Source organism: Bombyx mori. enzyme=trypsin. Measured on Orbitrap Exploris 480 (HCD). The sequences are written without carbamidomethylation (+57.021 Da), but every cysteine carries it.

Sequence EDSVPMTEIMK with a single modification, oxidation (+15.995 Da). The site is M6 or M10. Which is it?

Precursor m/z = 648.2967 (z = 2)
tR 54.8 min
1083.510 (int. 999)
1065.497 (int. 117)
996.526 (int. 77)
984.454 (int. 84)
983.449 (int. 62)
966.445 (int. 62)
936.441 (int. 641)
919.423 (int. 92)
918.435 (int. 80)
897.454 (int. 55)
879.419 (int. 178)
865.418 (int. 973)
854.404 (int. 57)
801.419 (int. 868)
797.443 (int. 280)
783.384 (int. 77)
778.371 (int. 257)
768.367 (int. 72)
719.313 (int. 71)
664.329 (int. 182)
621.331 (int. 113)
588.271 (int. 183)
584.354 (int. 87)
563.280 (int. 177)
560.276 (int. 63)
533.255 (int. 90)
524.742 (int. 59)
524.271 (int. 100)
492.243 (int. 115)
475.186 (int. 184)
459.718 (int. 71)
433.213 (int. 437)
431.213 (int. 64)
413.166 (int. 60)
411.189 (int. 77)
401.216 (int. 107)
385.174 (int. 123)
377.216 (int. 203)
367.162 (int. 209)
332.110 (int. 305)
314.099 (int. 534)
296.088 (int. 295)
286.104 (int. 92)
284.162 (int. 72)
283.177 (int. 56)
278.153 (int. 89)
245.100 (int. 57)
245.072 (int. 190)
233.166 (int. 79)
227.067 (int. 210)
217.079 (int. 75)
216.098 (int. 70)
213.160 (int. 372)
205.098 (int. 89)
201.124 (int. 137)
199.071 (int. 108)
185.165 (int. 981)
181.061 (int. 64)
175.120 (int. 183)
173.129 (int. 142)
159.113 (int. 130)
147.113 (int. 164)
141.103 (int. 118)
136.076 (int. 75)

M6, not M10, is consistent with y2 at 278.153 and y5 at 621.331. Answer: M6 (EDSVPM[Oxidation]TEIMK).

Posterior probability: 0.99
Annotated peaks: y1 147.113, a2 217.079, b2-H2O 227.067, y2 278.153, SVP internal 284.162, b3-H2O 314.099, b3 332.110, y7-CH4SO^2 401.216, b4-H2O 413.166, y7^2 433.213, PM[Oxidation]TE internal 475.186, PM[Oxidation]TEI internal 588.271, y5 621.331, PM[Oxidation]TEIM internal 719.313, y6 768.367, y7-CH4SO 801.419, y7 865.418
Likely co-fragmented peptide: VIFGTNTADTTR, charge 2, m/z 648.33; its peaks: y1 175.120, b2 213.160, y3 377.216, y4 492.243, y5 563.280, y6 664.329, y7 778.371, y8 879.419, y9 936.441, y10 1083.510